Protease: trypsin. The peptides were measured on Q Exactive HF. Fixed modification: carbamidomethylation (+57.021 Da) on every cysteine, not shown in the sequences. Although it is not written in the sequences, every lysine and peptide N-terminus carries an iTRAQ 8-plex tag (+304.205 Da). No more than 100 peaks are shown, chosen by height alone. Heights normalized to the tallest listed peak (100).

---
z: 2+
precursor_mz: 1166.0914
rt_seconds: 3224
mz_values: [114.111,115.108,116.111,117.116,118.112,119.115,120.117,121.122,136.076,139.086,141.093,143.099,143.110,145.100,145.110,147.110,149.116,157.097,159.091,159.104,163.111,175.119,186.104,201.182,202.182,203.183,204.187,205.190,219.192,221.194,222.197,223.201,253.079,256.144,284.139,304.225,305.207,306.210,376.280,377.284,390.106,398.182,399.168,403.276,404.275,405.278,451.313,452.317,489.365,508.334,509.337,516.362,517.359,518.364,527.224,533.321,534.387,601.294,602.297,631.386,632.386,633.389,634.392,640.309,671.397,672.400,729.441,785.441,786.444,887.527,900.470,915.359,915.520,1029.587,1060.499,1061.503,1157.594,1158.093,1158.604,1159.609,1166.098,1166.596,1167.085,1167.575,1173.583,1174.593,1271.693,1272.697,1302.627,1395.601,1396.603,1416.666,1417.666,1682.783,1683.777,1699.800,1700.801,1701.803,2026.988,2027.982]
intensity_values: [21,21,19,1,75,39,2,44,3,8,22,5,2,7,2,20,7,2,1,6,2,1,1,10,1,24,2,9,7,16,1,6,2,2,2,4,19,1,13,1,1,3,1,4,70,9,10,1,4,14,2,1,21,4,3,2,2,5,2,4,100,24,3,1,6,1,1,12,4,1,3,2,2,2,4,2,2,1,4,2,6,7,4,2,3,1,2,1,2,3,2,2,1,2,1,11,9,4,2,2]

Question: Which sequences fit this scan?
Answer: {"VLDPWNELCDNYGK": "secure"}

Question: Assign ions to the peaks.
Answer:
451.31,y1
508.33,y2
671.40,y3
785.44,y4
900.47,y5
1060.50,y6
1173.58,y7
1302.63,y8
1416.67,y9
1699.80,y11
404.28,b1
517.36,b2
632.39,b3
729.44,b4
915.52,b5
1158.60,b7
1271.69,b8
1682.78,y11-17
376.28,a1
489.37,a2
887.53,a5
1157.59,precursor-17^2+
1166.10,precursor^2+
256.14,internal PW-28
284.14,internal PW
390.11,internal CDN
398.18,internal PWN
527.22,internal PWNE
640.31,internal PWNEL
136.08,imm(Y)
159.09,imm(W)
114.11,reporter
115.11,reporter
116.11,reporter
117.12,reporter
118.11,reporter
119.12,reporter
120.12,reporter
121.12,reporter
377.28,a1 M+1
405.28,b1 M+1
452.32,y1 M+1
509.34,y2 M+1
518.36,b2 M+1
633.39,b3 M+1
634.39,b3 M+2
672.40,y3 M+1
786.44,y4 M+1
1061.50,y6 M+1
1158.09,precursor-17^2+ M+1
1159.61,b7 M+1
1166.60,precursor^2+ M+1
1174.59,y7 M+1
1272.70,b8 M+1
1417.67,y9 M+1
1683.78,y11-17 M+1
1700.80,y11 M+1
1701.80,y11 M+2

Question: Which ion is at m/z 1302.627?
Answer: The peak at m/z 1302.627 belongs to y8, i.e. the last 8 residues (ELCDNYGK), charge 1+.

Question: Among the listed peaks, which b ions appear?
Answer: b1, b2, b3, b4, b5, b7 and b8.

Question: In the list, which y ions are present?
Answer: y1, y2, y3, y4, y5, y6, y7, y8, y9 and y11.

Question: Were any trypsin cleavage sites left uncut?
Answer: No, none.